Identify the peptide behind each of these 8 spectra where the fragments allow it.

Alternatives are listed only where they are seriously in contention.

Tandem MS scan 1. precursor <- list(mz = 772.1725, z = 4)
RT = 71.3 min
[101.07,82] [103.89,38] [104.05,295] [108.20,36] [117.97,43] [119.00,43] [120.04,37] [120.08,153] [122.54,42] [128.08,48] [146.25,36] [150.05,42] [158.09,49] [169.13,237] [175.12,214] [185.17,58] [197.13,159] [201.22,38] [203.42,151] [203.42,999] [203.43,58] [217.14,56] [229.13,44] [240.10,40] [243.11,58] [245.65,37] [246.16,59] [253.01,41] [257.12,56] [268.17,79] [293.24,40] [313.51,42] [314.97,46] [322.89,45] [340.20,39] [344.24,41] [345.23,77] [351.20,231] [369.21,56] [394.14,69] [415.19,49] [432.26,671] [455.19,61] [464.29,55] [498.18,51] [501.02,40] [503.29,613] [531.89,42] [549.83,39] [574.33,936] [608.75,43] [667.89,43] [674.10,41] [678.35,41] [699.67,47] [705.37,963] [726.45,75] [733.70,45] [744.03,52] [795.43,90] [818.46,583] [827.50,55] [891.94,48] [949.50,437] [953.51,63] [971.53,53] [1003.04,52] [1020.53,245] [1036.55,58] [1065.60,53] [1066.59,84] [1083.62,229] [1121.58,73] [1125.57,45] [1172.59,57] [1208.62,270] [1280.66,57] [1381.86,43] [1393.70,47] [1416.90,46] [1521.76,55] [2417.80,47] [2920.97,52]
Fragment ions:
* 175.12 = y1 +R
* 246.16 = y2 +A
* 345.23 = y3 +V
* 432.26 = y4 +S
* 503.29 = y5 +A
* 574.33 = y6 +A
* 705.37 = y7 +M
* 818.46 = y8 +L
* 949.50 = y9 +M
* 1020.53 = y10 +A
* 1121.58 = y11 +T
* 1208.62 = y12 +S
* 1393.70 = y14 +NA
* 1521.76 = y15 +Q
* 953.51 = y19++
* 1083.62 = b10
* 158.09 = y1-NH3
* 229.13 = y2-NH3
* 455.19 = b4-NH3
* 1065.60 = b10-H2O
* 1066.59 = b10-NH3
* 169.13 = internal-PV-CO
* 197.13 = internal-PV
* 243.11 = internal-QN
* 268.17 = internal-PVA
* 369.21 = internal-PVAT
* 101.07 = imm(Q)
* 104.05 = imm(M)
Call: [Acetyl]-DGTRLKGTVLPVATIQNASTAMLMAASVAR
Confidence: 0.99
Error: +6.0 ppm; Protein: Zinc finger protein 687 (ZNF687, Q8N1G0); Residues: 392-421; Species: Homo sapiens

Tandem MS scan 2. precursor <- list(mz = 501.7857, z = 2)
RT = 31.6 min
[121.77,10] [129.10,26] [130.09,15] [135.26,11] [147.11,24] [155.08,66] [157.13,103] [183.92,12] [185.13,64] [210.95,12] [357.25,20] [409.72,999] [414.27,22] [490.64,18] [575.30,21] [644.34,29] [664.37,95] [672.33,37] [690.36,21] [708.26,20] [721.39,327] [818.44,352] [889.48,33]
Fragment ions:
* 147.11 = y1 +K
* 357.25 = y3 +PL
* 414.27 = y4 +G
* 664.37 = y6 +YS
* 721.39 = y7 +G
* 818.44 = y8 +P
* 409.72 = y8++
* 889.48 = y9 +A
* 185.13 = b2 +IA
* 129.10 = y1-H2O
* 130.09 = y1-NH3
* 157.13 = a2
* 155.08 = internal-PG
Call: IAPGYSGPLK
Confidence: 0.99
Error: +2.3 ppm; Protein: Myozenin-2 (MYOZ2, Q9NPC6); Residues: 123-132; Species: Homo sapiens

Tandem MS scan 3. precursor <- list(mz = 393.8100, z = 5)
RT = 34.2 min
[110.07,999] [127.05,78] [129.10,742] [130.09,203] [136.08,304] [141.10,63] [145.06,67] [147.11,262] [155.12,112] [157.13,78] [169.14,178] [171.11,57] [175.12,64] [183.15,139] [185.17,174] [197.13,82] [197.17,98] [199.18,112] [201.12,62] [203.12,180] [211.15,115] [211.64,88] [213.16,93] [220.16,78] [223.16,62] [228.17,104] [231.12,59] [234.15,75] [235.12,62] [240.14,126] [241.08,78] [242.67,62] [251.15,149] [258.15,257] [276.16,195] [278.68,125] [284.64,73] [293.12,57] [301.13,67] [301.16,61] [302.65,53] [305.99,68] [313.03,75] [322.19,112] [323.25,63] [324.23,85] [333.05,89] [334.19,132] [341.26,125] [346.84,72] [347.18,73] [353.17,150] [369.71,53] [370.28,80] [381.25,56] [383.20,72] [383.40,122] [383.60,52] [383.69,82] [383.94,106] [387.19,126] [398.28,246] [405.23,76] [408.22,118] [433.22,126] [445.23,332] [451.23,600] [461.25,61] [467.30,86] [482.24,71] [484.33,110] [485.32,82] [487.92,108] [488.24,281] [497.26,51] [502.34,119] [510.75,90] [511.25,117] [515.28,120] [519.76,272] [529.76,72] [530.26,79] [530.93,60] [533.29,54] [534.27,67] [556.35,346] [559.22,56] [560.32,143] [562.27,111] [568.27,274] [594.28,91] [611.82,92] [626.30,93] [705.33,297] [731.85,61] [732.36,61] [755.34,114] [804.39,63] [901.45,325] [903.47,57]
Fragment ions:
* 147.11 = y1 +K
* 276.16 = y2 +E
* 568.27 = y4 +YE
* 284.64 = y4++
* 705.33 = y5 +H
* 353.17 = y5++
* 804.39 = y6 +V
* 901.45 = y7 +P
* 451.23 = y7++
* 519.76 = y8++ +H
* 346.84 = y8+++
* 611.82 = y10++ +AL
* 408.22 = y10+++
* 228.17 = b2 +KV
* 341.26 = b3 +L
* 398.28 = b4 +G
* 485.32 = b5 +S
* 129.10 = y1-H2O
* 130.09 = y1-NH3
* 258.15 = y2-H2O
* 387.19 = y3-H2O
* 510.75 = y8-H2O++
* 731.85 = y12-H2O++
* 211.15 = b2-NH3
* 323.25 = b3-H2O
* 324.23 = b3-NH3
* 381.25 = b4-NH3
* 467.30 = b5-H2O
* 234.15 = b5-H2O++
* 370.28 = a4
* 127.05 = internal-GS-H2O
* 145.06 = internal-GS
* 169.14 = internal-PV-CO
* 171.11 = internal-LG
* 185.17 = internal-VL-CO
* 197.13 = internal-PV
* 213.16 = internal-VL
* 223.16 = internal-LH-CO
* 235.12 = internal-HP
* 251.15 = internal-LH
* 293.12 = internal-YE
* 301.13 = internal-HY
* 322.19 = internal-ALH
* 334.19 = internal-HPV
* 497.26 = internal-PVHY
* 559.22 = internal-HYEE
* 626.30 = internal-PVHYE
* 755.34 = internal-PVHYEE
* 110.07 = imm(H)
* 136.08 = imm(Y)
* 347.18 = y8+++ iso1
Call: KVLGSQ[Deamidated]EALHPVHYEEK
Confidence: 0.90
Lower-ranked matches: KVLGSQEALHPVHYEEK with an M+1 precursor (prob. 0.10)
Error: +6.7 ppm; Protein: Amine oxidase [flavin-containing] A (MAOA, P21397); Residues: 379-395; Species: Homo sapiens

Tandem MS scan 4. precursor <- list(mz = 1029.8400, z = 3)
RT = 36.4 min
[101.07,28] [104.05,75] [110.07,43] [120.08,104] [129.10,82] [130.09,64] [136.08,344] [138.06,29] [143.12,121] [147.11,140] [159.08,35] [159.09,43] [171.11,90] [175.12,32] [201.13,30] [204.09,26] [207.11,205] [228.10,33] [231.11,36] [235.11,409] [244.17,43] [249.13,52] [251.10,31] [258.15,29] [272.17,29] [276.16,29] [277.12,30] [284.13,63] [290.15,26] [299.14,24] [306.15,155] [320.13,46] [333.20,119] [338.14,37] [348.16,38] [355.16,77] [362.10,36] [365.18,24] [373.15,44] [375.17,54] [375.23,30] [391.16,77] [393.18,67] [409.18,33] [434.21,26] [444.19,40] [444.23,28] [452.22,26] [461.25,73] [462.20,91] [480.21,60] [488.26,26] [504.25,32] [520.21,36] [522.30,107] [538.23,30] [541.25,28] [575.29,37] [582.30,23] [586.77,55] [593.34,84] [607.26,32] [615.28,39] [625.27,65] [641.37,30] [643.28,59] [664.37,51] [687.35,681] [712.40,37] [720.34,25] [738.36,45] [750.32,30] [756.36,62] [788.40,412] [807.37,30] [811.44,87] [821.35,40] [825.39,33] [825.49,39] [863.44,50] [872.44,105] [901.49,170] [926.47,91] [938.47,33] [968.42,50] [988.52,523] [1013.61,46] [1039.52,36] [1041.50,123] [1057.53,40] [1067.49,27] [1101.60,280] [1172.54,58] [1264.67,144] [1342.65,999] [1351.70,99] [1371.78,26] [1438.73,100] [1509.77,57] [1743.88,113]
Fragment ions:
* 147.11 = y1 +K
* 333.20 = y2 +W
* 461.25 = y3 +Q
* 687.35 = y5 +PE
* 788.40 = y6 +T
* 901.49 = y7 +L
* 988.52 = y8 +S
* 1101.60 = y9 +L
* 1264.67 = y10 +Y
* 1351.70 = y11 +S
* 1438.73 = y12 +S
* 1509.77 = y13 +A
* 1743.88 = y15 +YA
* 872.44 = y15++
* 129.10 = y1-H2O
* 130.09 = y1-NH3
* 444.23 = y3-NH3
* 863.44 = y15-H2O++
* 159.08 = internal-AS
* 201.13 = internal-LS
* 207.11 = internal-YA-CO
* 235.11 = internal-YA
* 251.10 = internal-SY
* 306.15 = internal-YAA
* 320.13 = internal-SSY-H2O
* 338.14 = internal-SSY
* 355.16 = internal-PEQ
* 393.18 = internal-YAAS
* 409.18 = internal-ASSY
* 444.19 = internal-EQW
* 541.25 = internal-PEQW
* 101.07 = imm(Q)
* 136.08 = imm(Y)
* 159.09 = imm(W)
Call: ETTKPSKQSNNKYAASSYLSLTPEQWK with an M+1 precursor
Confidence: 0.35
Lower-ranked matches: ETTKPSKQSNN[Deamidated]KYAASSYLSLTPEQWK (prob. 0.20); ETTKPSKQSN[Deamidated]NKYAASSYLSLTPEQWK (prob. 0.20); ETTKPSKQ[Deamidated]SNNKYAASSYLSLTPEQWK (prob. 0.15)

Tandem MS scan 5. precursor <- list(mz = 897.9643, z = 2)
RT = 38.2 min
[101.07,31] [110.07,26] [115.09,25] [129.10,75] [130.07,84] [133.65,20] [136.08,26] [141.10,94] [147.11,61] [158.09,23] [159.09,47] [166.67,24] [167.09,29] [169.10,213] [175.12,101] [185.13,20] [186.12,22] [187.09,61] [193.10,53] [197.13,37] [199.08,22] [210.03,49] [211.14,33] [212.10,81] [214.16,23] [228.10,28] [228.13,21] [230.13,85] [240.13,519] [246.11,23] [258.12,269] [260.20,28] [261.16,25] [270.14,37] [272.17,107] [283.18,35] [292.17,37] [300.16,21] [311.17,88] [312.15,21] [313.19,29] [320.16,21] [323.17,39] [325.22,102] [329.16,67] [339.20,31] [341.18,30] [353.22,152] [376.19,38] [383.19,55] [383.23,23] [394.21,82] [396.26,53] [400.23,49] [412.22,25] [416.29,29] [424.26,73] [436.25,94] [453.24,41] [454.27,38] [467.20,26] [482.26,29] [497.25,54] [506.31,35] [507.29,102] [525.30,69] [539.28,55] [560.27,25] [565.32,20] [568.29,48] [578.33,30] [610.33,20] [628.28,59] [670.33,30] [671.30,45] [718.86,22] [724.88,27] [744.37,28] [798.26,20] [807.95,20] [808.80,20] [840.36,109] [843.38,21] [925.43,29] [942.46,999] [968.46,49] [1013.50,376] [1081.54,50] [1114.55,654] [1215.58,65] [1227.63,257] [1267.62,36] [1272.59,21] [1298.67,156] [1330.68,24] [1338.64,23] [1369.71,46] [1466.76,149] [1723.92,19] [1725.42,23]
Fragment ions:
* 175.12 = y1 +R
* 272.17 = y2 +P
* 400.23 = y3 +Q
* 744.37 = y6 +SQE
* 942.46 = y8 +PT
* 1013.50 = y9 +A
* 1114.55 = y10 +T
* 1227.63 = y11 +L
* 1298.67 = y12 +A
* 1369.71 = y13 +A
* 1466.76 = y14 +P
* 258.12 = b2 +AW
* 329.16 = b3 +A
* 497.25 = b5 +PA
* 568.29 = b6 +A
* 158.09 = y1-NH3
* 724.88 = y14-H2O++
* 230.13 = a2
* 141.10 = internal-AP-CO
* 169.10 = internal-AP
* 185.13 = internal-AL
* 240.13 = internal-APA
* 270.14 = internal-TAP
* 311.17 = internal-APAA
* 353.22 = internal-PAAL
* 383.23 = internal-LTAP
* 454.27 = internal-PAALT
* 525.30 = internal-PAALTA
* 671.30 = internal-PTSQEQ
* 101.07 = imm(Q)
* 159.09 = imm(W)
Call: AWAPAALTAPTSQEQPR
Confidence: 0.99
Error: +4.5 ppm; Protein: Isocitrate dehydrogenase [NADP], mitochondrial (IDH2, P48735); Residues: 20-36; Species: Homo sapiens

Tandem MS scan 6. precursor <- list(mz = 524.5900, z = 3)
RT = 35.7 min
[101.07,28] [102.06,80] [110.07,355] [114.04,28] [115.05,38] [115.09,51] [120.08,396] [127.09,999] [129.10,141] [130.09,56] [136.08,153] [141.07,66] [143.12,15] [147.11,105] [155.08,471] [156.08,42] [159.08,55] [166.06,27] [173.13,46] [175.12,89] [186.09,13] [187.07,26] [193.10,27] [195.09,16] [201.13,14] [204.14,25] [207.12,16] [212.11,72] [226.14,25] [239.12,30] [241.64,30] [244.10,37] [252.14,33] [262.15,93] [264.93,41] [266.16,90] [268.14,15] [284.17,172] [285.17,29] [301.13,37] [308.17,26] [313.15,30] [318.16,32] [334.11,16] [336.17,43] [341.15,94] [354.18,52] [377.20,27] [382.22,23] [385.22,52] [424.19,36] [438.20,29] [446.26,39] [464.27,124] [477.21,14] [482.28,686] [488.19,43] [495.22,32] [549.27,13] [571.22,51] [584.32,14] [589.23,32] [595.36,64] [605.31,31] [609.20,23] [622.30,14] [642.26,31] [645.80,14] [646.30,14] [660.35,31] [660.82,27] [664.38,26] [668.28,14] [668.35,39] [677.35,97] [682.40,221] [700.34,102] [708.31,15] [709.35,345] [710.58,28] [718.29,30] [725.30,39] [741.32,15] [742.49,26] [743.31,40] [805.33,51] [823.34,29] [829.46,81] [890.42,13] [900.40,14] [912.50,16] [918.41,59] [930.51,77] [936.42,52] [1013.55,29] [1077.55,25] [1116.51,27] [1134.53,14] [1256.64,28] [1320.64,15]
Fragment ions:
* 147.11 = y1 +K
* 284.17 = y2 +H
* 385.22 = y3 +T
* 482.28 = y4 +P
* 241.64 = y4++
* 595.36 = y5 +I
* 682.40 = y6 +S
* 829.46 = y7 +F
* 930.51 = y8 +T
* 1077.55 = y9 +M[Oxidation]
* 1320.64 = y12 +GGE
* 660.82 = y12++
* 709.35 = y13++ +P
* 155.08 = b2 +GP
* 252.14 = b3 +P
* 495.22 = b6 +GGE
* 642.26 = b7 +M[Oxidation]
* 743.31 = b8 +T
* 129.10 = y1-H2O
* 130.09 = y1-NH3
* 266.16 = y2-H2O
* 464.27 = y4-H2O
* 664.38 = y6-H2O
* 912.50 = y8-H2O
* 1013.55 = y9-CH4SO
* 1256.64 = y12-CH4SO
* 677.35 = y13-CH4SO++
* 700.34 = y13-H2O++
* 477.21 = b6-H2O
* 725.30 = b8-H2O
* 127.09 = a2
* 115.05 = internal-GG
* 159.08 = internal-GE-CO
* 173.13 = internal-SI-CO
* 187.07 = internal-GE
* 201.13 = internal-SI
* 212.11 = internal-PGG
* 239.12 = internal-TH
* 244.10 = internal-GGE
* 318.16 = internal-PTH-H2O
* 334.11 = internal-GEM[Oxidation]
* 336.17 = internal-PTH
* 341.15 = internal-PGGE
* 438.20 = internal-PPGGE
* 488.19 = internal-PGGEM[Oxidation]
* 589.23 = internal-PGGEM[Oxidation]T
* 102.06 = imm(E)
* 110.07 = imm(H)
* 120.08 = imm(F)
Call: GPPGGEM[Oxidation]TFSIPTHK
Confidence: 0.99
Error: +2.0 ppm; Protein: Far upstream element-binding protein 2 (KHSRP, Q92945); Residues: 421-435; Species: Homo sapiens

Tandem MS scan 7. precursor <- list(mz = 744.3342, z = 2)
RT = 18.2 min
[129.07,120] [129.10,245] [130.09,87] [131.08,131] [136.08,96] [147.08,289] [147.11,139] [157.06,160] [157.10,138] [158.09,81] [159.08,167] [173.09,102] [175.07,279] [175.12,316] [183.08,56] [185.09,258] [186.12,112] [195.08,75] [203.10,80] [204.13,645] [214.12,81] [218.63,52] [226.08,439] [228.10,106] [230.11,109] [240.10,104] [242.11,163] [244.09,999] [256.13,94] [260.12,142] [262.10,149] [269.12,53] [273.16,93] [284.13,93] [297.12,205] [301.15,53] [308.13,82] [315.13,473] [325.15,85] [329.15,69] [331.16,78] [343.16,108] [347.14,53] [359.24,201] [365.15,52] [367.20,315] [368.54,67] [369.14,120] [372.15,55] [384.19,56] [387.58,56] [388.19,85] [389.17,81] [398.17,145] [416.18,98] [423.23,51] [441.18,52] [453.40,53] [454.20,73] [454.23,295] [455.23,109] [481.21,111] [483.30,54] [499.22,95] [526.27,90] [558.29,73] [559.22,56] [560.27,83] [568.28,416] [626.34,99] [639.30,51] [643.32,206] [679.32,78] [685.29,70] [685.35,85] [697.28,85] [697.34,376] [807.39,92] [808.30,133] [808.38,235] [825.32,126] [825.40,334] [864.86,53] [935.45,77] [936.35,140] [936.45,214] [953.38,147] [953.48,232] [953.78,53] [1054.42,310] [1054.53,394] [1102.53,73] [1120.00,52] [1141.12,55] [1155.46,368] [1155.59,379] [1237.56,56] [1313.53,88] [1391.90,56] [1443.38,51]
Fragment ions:
* 147.11 = y1 +K
* 204.13 = y2 +G
* 367.20 = y3 +Y
* 454.23 = y4 +S
* 175.07 = b2 +SS
* 262.10 = b3 +S
* 129.10 = y1-H2O
* 130.09 = y1-NH3
* 186.12 = y2-H2O
* 157.06 = b2-H2O
* 244.09 = b3-H2O
* 315.13 = b4-H2O
* 416.18 = b5-H2O
* 147.08 = a2
* 242.11 = internal-SAT-H2O
* 260.12 = internal-SAT
* 308.13 = internal-SYG
* 331.16 = internal-TTQ
* 365.15 = internal-NSY
* 372.15 = internal-QEN
* 136.08 = imm(Y)
Call: SSSATTQQENSYGK
Confidence: 0.90
Error: +0.2 ppm; Protein: Synemin (SYNM, O15061); Residues: 404-417; Species: Homo sapiens

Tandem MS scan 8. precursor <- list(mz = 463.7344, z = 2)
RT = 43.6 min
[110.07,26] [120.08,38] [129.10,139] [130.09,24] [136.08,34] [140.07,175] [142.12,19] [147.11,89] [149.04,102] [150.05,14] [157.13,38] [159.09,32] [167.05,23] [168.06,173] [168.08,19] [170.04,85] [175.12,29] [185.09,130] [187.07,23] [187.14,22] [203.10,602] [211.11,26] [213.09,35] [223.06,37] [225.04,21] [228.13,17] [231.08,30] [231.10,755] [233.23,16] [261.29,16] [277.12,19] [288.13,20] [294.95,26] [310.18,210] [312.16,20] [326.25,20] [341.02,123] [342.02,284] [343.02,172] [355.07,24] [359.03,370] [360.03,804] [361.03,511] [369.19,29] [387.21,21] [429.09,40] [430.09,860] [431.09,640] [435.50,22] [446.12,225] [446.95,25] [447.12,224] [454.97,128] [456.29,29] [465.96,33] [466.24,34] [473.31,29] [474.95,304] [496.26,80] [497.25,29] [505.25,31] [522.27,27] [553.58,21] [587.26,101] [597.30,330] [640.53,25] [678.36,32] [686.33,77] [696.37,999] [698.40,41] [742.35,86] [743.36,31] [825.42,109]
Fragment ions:
* 147.11 = y1 +K
* 310.18 = y2 +Y
* 496.26 = y3 +W
* 597.30 = y4 +T
* 696.37 = y5 +V
* 825.42 = y6 +E
* 231.10 = b2 +TE
* 129.10 = y1-H2O
* 130.09 = y1-NH3
* 678.36 = y5-H2O
* 213.09 = b2-H2O
* 312.16 = b3-H2O
* 203.10 = a2
* 369.19 = internal-VTW-H2O
* 387.21 = internal-VTW
* 136.08 = imm(Y)
* 159.09 = imm(W)
Call: TEVTWYK
Confidence: 0.99
Error: -0.3 ppm; Protein: Obscurin (OBSCN, Q5VST9); Species: Homo sapiens

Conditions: Organism(s): Homo sapiens. Fragmentation was done with HCD.